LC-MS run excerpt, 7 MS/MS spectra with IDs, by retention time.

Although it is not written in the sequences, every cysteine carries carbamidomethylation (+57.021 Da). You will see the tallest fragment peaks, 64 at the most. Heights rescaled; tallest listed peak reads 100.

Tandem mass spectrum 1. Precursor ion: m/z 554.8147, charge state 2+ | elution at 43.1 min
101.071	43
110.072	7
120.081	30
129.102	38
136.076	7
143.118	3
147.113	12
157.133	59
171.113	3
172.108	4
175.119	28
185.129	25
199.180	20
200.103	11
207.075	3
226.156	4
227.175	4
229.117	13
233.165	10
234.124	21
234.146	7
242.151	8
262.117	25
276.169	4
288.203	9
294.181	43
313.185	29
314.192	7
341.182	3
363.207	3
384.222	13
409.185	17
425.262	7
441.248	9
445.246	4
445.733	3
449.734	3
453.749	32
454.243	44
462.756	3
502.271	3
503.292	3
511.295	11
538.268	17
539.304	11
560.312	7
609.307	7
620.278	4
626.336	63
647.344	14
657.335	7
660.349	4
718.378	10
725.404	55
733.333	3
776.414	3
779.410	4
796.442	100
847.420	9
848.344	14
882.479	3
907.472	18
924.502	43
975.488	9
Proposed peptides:
  ALQAVSNHLR, probability 99%
Share of listed intensity explained: 61%
Bond coverage: 8 of 9
Precursor neutral mass: 1107.615 Da
Residues the ladder does not order: A1-L2
Ions assigned:
175.119,y1 +R
288.203,y2 +L
425.262,y3 +H
539.304,y4 +N
626.336,y5 +S
725.404,y6 +V
363.207,y6 2+
796.442,y7 +A
924.502,y8 +Q
462.756,y8 2+
185.129,b2 +AL
313.185,b3 +Q
384.222,b4 +A
609.307,y5-NH3
779.410,y7-NH3
907.472,y8-NH3
453.749,y8-H2O 2+
454.243,y8-NH3 2+
157.133,a2
143.118,int. AV-CO
171.113,int. AV
172.108,int. QA-CO
200.103,int. QA
242.151,int. LQ
101.071,imm(Q)
110.072,imm(H)

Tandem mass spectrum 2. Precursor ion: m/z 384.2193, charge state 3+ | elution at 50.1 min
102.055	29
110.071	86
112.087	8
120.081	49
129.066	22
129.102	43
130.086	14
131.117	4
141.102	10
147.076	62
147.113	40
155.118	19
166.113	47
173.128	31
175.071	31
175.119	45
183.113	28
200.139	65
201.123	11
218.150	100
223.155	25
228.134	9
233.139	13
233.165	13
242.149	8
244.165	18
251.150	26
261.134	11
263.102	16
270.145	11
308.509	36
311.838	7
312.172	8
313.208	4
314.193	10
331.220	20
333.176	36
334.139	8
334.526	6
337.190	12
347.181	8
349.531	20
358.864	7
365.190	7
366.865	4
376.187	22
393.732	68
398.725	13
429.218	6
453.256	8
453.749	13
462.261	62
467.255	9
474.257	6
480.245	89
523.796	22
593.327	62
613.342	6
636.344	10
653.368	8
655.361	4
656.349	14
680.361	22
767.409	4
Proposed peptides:
  NLHLNLDRR, probability 99%
Share of listed intensity explained: 35%
Bond coverage: 5 of 8
Precursor neutral mass: 1149.636 Da
Residues the ladder does not order: N1-L2, N5-D7
Ions assigned:
175.119,y1 +R
331.220,y2 +R
166.113,y2 2+
337.190,y5 2+ +NLD
393.732,y6 2+ +L
462.261,y7 2+ +H
308.509,y7 3+
228.134,b2 +NL
365.190,b3 +H
313.208,y2-H2O
314.193,y2-NH3
429.218,y3-NH3
655.361,y5-H2O
656.349,y5-NH3
453.256,y7-H2O 2+
453.749,y7-NH3 2+
347.181,b3-H2O
200.139,a2
110.071,imm(H)
112.087,imm(R-NH3)

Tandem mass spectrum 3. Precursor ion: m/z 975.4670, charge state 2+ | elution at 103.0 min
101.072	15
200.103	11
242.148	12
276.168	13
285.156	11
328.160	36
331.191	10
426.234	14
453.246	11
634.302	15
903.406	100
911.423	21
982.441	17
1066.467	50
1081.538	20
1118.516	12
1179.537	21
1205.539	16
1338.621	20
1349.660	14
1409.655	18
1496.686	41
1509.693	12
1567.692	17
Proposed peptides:
  AQQICAVLYPGDATEEGK, probability 90%
Share of listed intensity explained: 54%
Bond coverage: 8 of 17
Precursor neutral mass: 1948.919 Da
Residues the ladder does not order: A1-Q2, A6-V7, P10-D12, A13-K18
Ions assigned:
634.302,y6
903.406,y9 +PGD
1066.467,y10 +Y
1179.537,y11 +L
1349.660,y13 +AV
1509.693,y14 +C
200.103,b2 +AQ
328.160,b3 +Q
242.148,int. QI
101.072,imm(Q)

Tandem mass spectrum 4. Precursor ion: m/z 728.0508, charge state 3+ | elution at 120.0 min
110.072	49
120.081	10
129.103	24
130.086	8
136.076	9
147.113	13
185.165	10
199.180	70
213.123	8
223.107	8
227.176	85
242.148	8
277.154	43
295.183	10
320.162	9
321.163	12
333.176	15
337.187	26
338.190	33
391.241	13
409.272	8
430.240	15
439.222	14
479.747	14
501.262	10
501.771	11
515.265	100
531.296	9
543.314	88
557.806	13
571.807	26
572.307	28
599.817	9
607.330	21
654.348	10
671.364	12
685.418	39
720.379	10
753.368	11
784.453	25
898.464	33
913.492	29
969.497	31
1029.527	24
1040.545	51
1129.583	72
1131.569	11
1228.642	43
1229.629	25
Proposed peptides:
  HKQHLGEAGALAAGAFALYEK, probability 90%
Share of listed intensity explained: 37%
Bond coverage: 8 of 20
Precursor neutral mass: 2181.131 Da
Residues the ladder does not order: H1-G9, A15-L18, Y19-E20
Ions assigned:
147.113,y1 +K
439.222,y3 +YE
898.464,y8
969.497,y9 +A
1040.545,y10 +A
479.747,b9 2+
1029.527,b10 +A
515.265,b10 2+
571.807,b11 2+ +L
607.330,b12 2+ +A
671.364,b14 2+ +AG
129.103,y1-H2O
130.086,y1-NH3
110.072,imm(H)
120.081,imm(F)
136.076,imm(Y)
572.307,b11 2+ M+1

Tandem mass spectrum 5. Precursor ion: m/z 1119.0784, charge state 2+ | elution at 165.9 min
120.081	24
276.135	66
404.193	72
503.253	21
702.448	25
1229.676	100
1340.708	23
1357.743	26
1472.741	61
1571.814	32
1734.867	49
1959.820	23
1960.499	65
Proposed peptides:
  FQQVYVDQPSVEDTISILR, probability 90%
Share of listed intensity explained: 85%
Bond coverage: 8 of 18
Precursor neutral mass: 2236.142 Da
Residues the ladder does not order: F1-Q2, P9-D13, T14-R19
Ions assigned:
702.448,y6
1229.676,y11
1357.743,y12 +Q
1472.741,y13 +D
1571.814,y14 +V
1734.867,y15 +Y
276.135,b2 +FQ
404.193,b3 +Q
503.253,b4 +V
1340.708,y12-NH3
120.081,imm(F)

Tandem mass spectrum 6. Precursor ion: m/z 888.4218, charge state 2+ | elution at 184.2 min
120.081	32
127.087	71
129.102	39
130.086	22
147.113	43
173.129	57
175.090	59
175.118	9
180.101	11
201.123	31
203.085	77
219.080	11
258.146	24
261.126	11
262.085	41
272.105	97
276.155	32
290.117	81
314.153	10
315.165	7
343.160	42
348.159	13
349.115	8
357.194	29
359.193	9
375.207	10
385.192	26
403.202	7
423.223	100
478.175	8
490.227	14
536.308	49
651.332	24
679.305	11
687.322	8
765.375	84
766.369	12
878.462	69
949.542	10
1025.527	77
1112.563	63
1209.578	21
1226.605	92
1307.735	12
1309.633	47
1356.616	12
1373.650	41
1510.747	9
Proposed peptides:
  AMSIM[Oxidation]NSFINDIFEK, probability 99%
Share of listed intensity explained: 85%
Bond coverage: 13 of 14
Precursor neutral mass: 1774.829 Da
Residues the ladder does not order: A1-M2
Ions assigned:
147.113,y1 +K
276.155,y2 +E
423.223,y3 +F
536.308,y4 +I
651.332,y5 +D
765.375,y6 +N
878.462,y7 +I
1025.527,y8 +F
1112.563,y9 +S
1226.605,y10 +N
1373.650,y11 +M[Oxidation]
687.322,y11 2+
203.085,b2 +AM
290.117,b3 +S
403.202,b4 +I
129.102,y1-H2O
130.086,y1-NH3
258.146,y2-H2O
1209.578,y10-NH3
1356.616,y11-NH3
272.105,b3-H2O
385.192,b4-H2O
175.090,a2
375.207,a4
173.129,int. SI-CO
201.123,int. SI
219.080,int. MS
261.126,int. IM[Oxidation]
262.085,int. M[Oxidation]N
343.160,int. IND
348.159,int. SIM[Oxidation]
349.115,int. M[Oxidation]NS
490.227,int. FIND
120.081,imm(F)

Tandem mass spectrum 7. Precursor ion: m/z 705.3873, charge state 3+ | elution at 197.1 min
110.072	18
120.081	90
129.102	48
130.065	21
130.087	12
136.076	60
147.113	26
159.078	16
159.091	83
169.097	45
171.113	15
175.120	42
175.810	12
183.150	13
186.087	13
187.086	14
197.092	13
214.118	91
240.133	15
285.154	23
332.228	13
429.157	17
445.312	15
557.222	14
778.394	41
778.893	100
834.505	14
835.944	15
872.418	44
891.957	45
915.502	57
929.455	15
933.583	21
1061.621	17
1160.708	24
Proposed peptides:
  VNAPSEDQIVQVLEFIGKK, probability 99%
Share of listed intensity explained: 43%
Bond coverage: 9 of 18
Precursor neutral mass: 2113.140 Da
Residues the ladder does not order: V1-N2, P4-I9, L13-F15, G17-K18
Ions assigned:
147.113,y1 +K
332.228,y3 +GK
445.312,y4 +I
834.505,y7 +LEF
933.583,y8 +V
1061.621,y9 +Q
1160.708,y10 +V
915.502,y16 2+
214.118,b2 +VN
285.154,b3 +A
129.102,y1-H2O
130.087,y1-NH3
197.092,b2-NH3
557.222,int. PSEDQ
120.081,imm(F)

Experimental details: The proteins were cleaved with trypsin. These spectra were measured on Q Exactive.